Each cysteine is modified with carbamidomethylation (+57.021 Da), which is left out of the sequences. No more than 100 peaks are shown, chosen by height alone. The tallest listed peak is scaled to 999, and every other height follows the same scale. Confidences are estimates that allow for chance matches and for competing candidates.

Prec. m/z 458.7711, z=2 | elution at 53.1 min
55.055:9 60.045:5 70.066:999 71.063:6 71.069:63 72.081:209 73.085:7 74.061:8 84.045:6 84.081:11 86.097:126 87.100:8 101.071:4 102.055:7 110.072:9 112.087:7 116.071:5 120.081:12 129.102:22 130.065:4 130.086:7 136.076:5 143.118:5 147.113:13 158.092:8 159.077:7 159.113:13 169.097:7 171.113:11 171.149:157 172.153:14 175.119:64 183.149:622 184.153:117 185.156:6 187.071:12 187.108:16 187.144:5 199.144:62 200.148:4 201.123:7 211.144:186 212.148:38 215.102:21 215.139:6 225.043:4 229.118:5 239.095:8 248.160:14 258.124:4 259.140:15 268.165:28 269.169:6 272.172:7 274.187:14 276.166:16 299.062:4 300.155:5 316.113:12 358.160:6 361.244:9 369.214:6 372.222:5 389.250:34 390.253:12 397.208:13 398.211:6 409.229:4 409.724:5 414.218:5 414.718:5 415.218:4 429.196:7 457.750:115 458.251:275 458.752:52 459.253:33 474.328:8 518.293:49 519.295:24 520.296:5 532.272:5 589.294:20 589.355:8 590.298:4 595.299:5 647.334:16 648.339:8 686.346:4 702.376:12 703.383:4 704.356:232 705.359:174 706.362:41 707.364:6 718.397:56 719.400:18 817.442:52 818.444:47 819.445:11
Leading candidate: VVEDILTK
Match confidence: 90%
Next best: none in contention
PTMs: none
Formula: C41H73N9O14
Calculated mass: 915.5277 Da
Explained intensity: 17%
Cleavages seen: 6 of 7
Taxon: Cryptococcus neoformans
Observed mass: 915.528 Da
Order not shown by the fragments: none
Peak labels: [(72.081, "immonium V"), (171.149, "a2+"), (86.097, "immonium L/I"), (199.144, "b2+"), (718.397, "y6+"), (129.102, "y1-H2O+"), (719.400, "y6+ isotope"), (248.160, "y2+"), (172.153, "a2+ isotope"), (147.113, "y1+"), (84.081, "immonium K-NH3"), (361.244, "y3+"), (589.355, "y5+"), (87.100, "immonium L/I isotope"), (474.328, "y4+"), (74.061, "immonium T"), (73.085, "immonium V isotope"), (102.055, "immonium E"), (130.086, "y1-NH3+"), (358.160, "int. EDI"), (84.045, "immonium E-H2O"), (200.148, "b2+ isotope")]

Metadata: Species of origin: Cryptococcus neoformans VNI. Recorded for this sample: strain: clinical isolate 2807 (VNI); material: cytoplasmic protein extract of yeast cells; medium: minimal medium. The enzyme used for digestion was trypsin. Source instrument: Q Exactive HF.